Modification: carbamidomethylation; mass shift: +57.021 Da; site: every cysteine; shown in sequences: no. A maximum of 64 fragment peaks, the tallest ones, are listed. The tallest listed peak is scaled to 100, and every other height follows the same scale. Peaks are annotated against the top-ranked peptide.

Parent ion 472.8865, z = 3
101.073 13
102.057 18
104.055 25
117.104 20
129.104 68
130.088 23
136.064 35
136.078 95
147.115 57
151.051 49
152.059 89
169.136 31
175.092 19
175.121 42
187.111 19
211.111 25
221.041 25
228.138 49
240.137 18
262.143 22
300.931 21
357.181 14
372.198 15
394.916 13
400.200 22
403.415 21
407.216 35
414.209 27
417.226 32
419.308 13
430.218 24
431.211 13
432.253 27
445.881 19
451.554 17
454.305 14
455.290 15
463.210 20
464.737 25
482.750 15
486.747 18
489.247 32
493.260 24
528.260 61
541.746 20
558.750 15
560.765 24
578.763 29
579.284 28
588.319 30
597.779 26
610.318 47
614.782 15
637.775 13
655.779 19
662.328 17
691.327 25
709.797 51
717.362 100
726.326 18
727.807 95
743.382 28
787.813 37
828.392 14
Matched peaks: 136.08 [imm. Y] | 129.10 [y1-H2O] | 528.26 [b4] | 147.12 [y1] | 579.28 [y5] | 432.25 [y4] | 691.33 [b5] | 104.06 [imm. M] | 130.09 [y1-NH3] | 400.20 [b3] | 262.14 [y2] | 102.06 [imm. E] | 726.33 [y6] | 451.55 [parent-CH4SO^3] | 662.33 [y6-CH4SO] | 101.07 [imm. Q]
Rank 1: RNEQYM[Oxidation]M[Oxidation]GLDK - 99%
Theoretical neutral mass: 1415.6173 Da | Error: +14.3 ppm | Protein: DUF1129 domain-containing protein (MX635_09080, A0AAW8R9U6) | Residues: 23-33 | Precursor neutral mass: 1415.638 Da

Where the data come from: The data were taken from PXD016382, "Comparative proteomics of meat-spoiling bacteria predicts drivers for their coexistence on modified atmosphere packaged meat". Recorded for this sample: material: bacterial cells; medium: meat simulation medium; time: exponential growth phase. Proteins were cut into peptides with trypsin. Instrument used: Q Exactive HF-X. Fragmentation used: HCD.